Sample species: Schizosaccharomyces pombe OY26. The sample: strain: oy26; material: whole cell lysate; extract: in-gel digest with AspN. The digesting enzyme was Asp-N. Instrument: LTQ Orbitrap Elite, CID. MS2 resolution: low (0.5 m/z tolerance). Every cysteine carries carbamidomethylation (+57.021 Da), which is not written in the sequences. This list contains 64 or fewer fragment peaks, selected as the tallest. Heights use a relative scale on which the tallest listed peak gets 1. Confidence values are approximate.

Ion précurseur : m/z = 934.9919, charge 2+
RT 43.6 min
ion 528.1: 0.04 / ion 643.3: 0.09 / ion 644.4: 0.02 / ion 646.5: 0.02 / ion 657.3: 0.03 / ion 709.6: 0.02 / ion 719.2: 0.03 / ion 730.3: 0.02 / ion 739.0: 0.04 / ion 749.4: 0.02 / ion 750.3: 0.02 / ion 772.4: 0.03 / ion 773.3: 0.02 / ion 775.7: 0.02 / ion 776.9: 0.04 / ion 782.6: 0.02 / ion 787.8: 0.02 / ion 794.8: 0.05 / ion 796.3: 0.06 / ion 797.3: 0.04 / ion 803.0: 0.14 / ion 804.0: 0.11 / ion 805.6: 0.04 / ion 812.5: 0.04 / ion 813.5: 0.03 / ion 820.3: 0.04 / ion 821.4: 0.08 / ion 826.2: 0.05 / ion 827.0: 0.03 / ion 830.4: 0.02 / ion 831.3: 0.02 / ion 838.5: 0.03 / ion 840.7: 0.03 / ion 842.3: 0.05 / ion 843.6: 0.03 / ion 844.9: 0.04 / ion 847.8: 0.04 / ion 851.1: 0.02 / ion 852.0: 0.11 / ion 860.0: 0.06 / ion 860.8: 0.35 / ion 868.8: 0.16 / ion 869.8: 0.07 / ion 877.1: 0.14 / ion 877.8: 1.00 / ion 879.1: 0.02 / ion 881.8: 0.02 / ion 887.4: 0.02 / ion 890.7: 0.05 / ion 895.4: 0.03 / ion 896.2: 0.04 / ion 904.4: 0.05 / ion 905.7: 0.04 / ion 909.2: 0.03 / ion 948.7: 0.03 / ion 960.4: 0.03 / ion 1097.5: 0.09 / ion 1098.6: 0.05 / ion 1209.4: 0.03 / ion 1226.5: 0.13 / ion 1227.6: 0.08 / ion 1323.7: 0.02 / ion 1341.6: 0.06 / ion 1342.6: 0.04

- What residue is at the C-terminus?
  Methionine (M)

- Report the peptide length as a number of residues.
  16 residues in total.

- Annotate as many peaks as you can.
  646.5: y5
960.4: y8
1097.5: y9
1226.5: y10
1341.6: y11
877.8: y15^2+
528.1: b5
643.3: b6
772.4: b7
860.8: b15^2+
830.4: y7-NH3
1323.7: y11-H2O
644.4: b6 isotope
1098.6: y9 isotope
1227.6: y10 isotope
1342.6: y11 isotope

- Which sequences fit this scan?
  DAGKRDEHINSLVRKM
Confidence: 0.99

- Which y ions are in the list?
  y5, y8, y9, y10, y11 and y15.